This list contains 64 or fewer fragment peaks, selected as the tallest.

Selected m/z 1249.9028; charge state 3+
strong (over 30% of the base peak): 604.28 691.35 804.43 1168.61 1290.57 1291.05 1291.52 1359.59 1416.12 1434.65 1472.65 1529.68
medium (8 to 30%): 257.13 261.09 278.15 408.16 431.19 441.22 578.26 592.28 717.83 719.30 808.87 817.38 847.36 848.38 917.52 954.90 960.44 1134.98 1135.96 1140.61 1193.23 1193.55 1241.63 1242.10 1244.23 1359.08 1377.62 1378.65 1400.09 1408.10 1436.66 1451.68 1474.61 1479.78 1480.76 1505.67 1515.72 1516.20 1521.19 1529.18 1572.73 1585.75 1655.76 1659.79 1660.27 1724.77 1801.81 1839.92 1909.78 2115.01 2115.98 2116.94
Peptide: AVMEFLLLNHPVDC(+57.02)SIC(+57.02)DQAGEC(+57.02)KLQDYYMK [0.99]
Molecular formula: C162H251N41O51S5
Theoretical neutral mass: 3746.6911 Da
Share of listed intensity explained: 58%
Cleavages seen: 19 of 30
Neutral mass: 3746.687 Da
Residues whose order the peaks leave open: A1-E4, P11-D13, C14-I16, C17-D18, E22-K24, M30-K31
Fragment matches: 261.09 [int ME] | 278.15 [y2] | 408.16 [int MEF] | 431.19 [b4] | 441.22 [y3] | 578.26 [b5] | 604.28 [y4] | 691.35 [b6] | 717.83 [y11++] | 719.30 [y5] | 804.43 [b7] | 808.87 [y13-NH3++] | 817.38 [y13++] | 847.36 [y6] | 917.52 [b8] | 954.90 [y15++] | 960.44 [y7] | 1134.98 [y18++] | 1168.61 [b10] | 1244.23 [precursor-NH3+++] | 1359.08 [y22++] | 1359.59 [y10-H2O] | 1377.62 [y10] | 1416.12 [y23++] | 1434.65 [y11] | 1472.65 [y24++] | 1479.78 [b13] | 1505.67 [y12] | 1529.18 [y25++] | 1529.68 [y25++ isotope] | 1572.73 [b27++] | 1585.75 [y26++] | 1839.92 [b16]

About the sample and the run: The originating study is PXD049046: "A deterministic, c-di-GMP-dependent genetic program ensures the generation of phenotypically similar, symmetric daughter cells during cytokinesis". The sample was taken from Myxococcus xanthus. Sample conditions: material: cells; treatment: biotin 100 µM and cephalexin 35 µg/ml; time: 4 h; medium: 1% CTT liquid medium; extract: streptavidin enrichment of biotinylated proteins, on-bead tryptic digest. Digest: trypsin. Instrument used: Orbitrap Exploris 480. Fragmentation used: HCD.